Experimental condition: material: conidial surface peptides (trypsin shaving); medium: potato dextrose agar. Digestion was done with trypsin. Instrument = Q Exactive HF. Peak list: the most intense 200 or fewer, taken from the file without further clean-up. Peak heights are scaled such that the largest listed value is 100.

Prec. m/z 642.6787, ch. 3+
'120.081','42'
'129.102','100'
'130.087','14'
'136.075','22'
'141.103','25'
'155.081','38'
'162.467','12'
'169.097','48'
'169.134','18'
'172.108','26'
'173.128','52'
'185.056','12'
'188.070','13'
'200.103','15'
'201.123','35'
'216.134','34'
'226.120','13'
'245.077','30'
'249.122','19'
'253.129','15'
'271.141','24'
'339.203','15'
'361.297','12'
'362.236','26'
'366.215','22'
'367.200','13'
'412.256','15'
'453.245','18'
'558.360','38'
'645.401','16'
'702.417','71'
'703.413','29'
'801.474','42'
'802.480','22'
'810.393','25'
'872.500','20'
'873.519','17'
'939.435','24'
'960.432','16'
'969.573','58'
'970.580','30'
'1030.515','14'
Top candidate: QAALSLEDEPAVGSPVSKK
Probability: 0.90
Formula: C83H140N22O30; Precursor error: +1.9 ppm; Cleavages seen: 8 of 18; Source protein: mRNA-splicing protein ubp10 (CNMCM8927_005549, A0AAN5YUM9)
Interpreted peaks:
129.102 → y_1-H2O
130.087 → y_1-NH3
141.103 → internal-PA-CO
169.097 → internal-PA
172.108 → a_2
173.128 → internal-LS-CO
200.103 → b_2
201.123 → internal-LS
216.134 → internal-SK
245.077 → internal-ED
253.129 → b_3-H2O
271.141 → b_3
362.236 → y_3
366.215 → b_4-H2O
367.200 → b_4-NH3
412.256 → internal-PVSK
453.245 → b_5-H2O
558.360 → y_5
645.401 → y_6
702.417 → y_7
801.474 → y_8
802.480 → y_8 isotope
810.393 → b_8-H2O
939.435 → b_9-H2O
969.573 → y_10
970.580 → y_10 isotope